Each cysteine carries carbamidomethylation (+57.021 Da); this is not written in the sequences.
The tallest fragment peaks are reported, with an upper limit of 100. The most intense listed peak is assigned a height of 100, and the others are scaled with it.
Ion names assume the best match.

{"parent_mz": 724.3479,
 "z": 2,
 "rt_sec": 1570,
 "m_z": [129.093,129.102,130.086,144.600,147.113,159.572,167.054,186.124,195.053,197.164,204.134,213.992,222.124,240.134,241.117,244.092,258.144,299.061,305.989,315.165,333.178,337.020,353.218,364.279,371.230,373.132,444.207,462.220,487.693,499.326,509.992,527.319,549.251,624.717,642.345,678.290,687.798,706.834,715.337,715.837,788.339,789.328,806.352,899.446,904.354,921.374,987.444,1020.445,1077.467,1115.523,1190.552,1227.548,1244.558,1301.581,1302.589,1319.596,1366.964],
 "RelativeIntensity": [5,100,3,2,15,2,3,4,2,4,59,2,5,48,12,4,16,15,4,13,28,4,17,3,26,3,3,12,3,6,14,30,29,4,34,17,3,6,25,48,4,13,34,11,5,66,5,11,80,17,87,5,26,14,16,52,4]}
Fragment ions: 147.113 [y1]; 204.134 [y2]; 333.178 [y3]; 462.220 [y4]; 549.251 [y5]; 678.290 [y6]; 806.352 [y7]; 921.374 [y8]; 1020.445 [y9]; 1077.467 [y10]; 1190.552 [y11]; 1319.596 [y12]; 258.144 [b2]; 371.230 [b3]; 527.319 [b5]; 642.345 [b6]; 899.446 [b8]; 1115.523 [b10]; 1244.558 [b11]; 1301.581 [b12]; 129.102 [y1-18]; 130.086 [y1-17]; 186.124 [y2-18]; 315.165 [y3-18]; 444.207 [y4-18]; 788.339 [y7-18]; 789.328 [y7-17]; 904.354 [y8-17]; 240.134 [b2-18]; 241.117 [b2-17]; 353.218 [b3-18]; 1227.548 [b11-17]; 499.326 [a5]; 715.337 [precursor-18(2+)]; 715.837 [precursor-17(2+)]; 244.092 [int(DQ)]; 373.132 [int(DQE)]; 1302.589 [b12 13C]
Best match: KELGVDQESEEGK 99%
Chemical formula: C59H98N16O26
Precursor mass error: -1.8 ppm
Share of listed intensity explained: 91%
Protein: Calpain-3 (CAPN3, P20807)
Protein's organism: Homo sapiens
Order taken from the database: none

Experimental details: The sample derives from Homo sapiens. Fragmentation | HCD.